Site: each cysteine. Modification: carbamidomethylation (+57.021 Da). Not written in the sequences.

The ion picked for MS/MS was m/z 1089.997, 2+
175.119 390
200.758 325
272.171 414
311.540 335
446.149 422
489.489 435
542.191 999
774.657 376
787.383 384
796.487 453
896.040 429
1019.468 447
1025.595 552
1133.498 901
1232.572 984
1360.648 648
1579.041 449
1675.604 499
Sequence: QSNNDLFQVNSTSDDEIPR [90%]
Explained intensity: 51%
Backbone bonds with an ion: 6 of 18
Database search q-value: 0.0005
Protein match: BTB/POZ domain-containing protein 8 (BTBD8, Q5XKL5)
Organism: Homo sapiens
Neutral mass: 2177.979 Da
Stretches of unproven order: Q1-F7, S11-I17
Fragment assignments: y1 +R (175.119); y2 +P (272.171); y9 (1019.468); y10 +N (1133.498); y11 +V (1232.572); y12 +Q (1360.648); b5-NH3 (542.191)

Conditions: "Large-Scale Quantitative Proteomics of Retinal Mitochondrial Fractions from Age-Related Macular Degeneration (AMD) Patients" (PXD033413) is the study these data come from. The sample under study is from Homo sapiens. Sample details: material: retinal pigment epithelium, organelle-enriched fraction; clinical group: no AMD (Minnesota Grading System stage 1). Protein cleavage by trypsin. Acquisition instrument: Orbitrap Fusion Lumos.